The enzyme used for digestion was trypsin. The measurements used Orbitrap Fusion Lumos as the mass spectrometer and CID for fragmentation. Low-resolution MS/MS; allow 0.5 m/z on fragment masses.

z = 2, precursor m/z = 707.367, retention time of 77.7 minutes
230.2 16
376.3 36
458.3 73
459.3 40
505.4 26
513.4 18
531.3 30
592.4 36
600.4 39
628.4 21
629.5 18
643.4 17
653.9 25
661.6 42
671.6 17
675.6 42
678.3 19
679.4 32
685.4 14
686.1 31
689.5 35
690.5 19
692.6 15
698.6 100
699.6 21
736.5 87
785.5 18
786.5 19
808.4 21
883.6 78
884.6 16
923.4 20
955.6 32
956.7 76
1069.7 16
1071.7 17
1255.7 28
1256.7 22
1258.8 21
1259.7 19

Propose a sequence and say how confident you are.
TIANMFGSSEK[TMT6plex]
How sure: secure

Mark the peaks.
376.3 is y1 | 505.4 is y2 | 513.4 is b5-H2O | 531.3 is b5 | 592.4 is y3 | 600.4 is y9²⁺ | 678.3 is b6 | 679.4 is y4 | 698.6 is precursor-H2O²⁺ | 736.5 is y5 | 883.6 is y6 | 884.6 is y6 isotope